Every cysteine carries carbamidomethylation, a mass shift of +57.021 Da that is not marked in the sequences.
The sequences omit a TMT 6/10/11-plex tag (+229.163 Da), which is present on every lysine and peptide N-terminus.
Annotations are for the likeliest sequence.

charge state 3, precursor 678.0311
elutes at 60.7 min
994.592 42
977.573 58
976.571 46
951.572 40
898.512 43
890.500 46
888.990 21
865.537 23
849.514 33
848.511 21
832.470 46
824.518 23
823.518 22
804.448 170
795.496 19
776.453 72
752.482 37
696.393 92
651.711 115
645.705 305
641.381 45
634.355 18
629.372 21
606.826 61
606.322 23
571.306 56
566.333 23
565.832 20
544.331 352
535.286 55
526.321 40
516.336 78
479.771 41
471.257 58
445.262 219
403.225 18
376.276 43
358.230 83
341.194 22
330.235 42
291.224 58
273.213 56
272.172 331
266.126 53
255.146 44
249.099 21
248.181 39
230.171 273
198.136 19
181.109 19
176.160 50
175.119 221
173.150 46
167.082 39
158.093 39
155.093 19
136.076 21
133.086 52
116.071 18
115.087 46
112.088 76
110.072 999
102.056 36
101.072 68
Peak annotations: imm Q at 101.072; imm H at 110.072; imm R-NH3 at 112.088; imm Y at 136.076; y1-NH3 at 158.093; y1 at 175.119; cleaved tag at 230.171; y2-NH3 at 255.146; internal HQ at 266.126; y2 at 272.172; a1 at 330.235; y3-H3PO4 at 341.194; b1 at 358.230; b2 at 445.262; b6++ at 471.257; a3 at 516.336; b3-H2O at 526.321; b7++ at 535.286; b3 at 544.331; y10-H3PO4++ at 565.832; y10-H3PO4++ iso1 at 566.333; b9++ at 606.322; b4 at 641.381; a5 at 776.453; b5 at 804.448; y8-H3PO4 at 865.537
Match: QSVPYHQAALLRS(+79.97)PR
Estimated confidence: 0.99
Could also be: nothing close
PTMs: phosphorylation on S13
Precursor error: +4.8 ppm
Bonds covered: 10 of 14
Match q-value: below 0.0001
Taxon: Mus musculus
Precursor neutral mass: 2031.071 Da
Residues the ladder does not order: L10-S13

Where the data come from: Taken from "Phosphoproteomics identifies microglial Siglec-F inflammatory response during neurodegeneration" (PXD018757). Species of origin: Mus musculus. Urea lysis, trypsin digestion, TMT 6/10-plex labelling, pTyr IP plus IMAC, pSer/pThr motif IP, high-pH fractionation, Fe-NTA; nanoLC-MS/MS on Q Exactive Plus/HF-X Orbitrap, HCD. Sample details: method: TMT labelled, phosphopeptide enrichment, LC-MS/MS. Digest: trypsin. Fragment ions were generated by HCD.